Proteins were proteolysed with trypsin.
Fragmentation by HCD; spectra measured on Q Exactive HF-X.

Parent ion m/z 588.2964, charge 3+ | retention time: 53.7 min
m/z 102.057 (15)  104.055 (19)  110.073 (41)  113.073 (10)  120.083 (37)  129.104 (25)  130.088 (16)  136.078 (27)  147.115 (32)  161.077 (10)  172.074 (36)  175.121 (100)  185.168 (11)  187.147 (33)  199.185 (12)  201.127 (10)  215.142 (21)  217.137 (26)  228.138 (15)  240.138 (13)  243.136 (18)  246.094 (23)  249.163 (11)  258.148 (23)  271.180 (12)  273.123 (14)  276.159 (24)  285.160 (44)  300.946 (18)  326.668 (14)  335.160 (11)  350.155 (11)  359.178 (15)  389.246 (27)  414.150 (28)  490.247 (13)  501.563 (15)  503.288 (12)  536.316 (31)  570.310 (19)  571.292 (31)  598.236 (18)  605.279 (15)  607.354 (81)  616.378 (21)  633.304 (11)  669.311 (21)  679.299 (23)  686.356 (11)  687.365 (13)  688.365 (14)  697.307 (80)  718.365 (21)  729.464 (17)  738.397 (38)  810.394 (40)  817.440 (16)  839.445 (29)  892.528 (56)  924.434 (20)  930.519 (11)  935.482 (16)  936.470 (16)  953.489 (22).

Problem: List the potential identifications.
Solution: M[+15.9949]EHPSVLNTMAFLEK (0.99)

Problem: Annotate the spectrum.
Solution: 607.35 [y5]; 697.31 [b6]; 110.07 [immonium H]; 810.39 [b7]; 738.40 [y6]; 120.08 [immonium F]; 147.12 [y1]; 536.32 [y4]; 839.45 [y7]; 414.15 [b3]; 389.25 [y3]; 129.10 [y1-H2O]; 276.16 [y2]; 258.15 [y2-H2O]; 679.30 [b6-H2O]; 953.49 [y8]; 669.31 [a6]; 215.14 [int(LE-CO)]; 924.43 [b8]; 104.06 [immonium M]; 598.24 [b5]; 243.14 [int(LE)]; 936.47 [y8-NH3]; 935.48 [y8-H2O]; 130.09 [y1-NH3]; 605.28 [b11-H2O++]; 228.14 [int(LN)]; 102.06 [immonium E]; 633.30 [b6-CH4SO]
Likely co-fragmented peptide: NGIYIIDLQK, charge 2, m/z 588.84; its peaks: 172.07 [b2]; 285.16 [b3]; 503.29 [y4]; 616.38 [y5]; 729.46 [y6]; 892.53 [y7]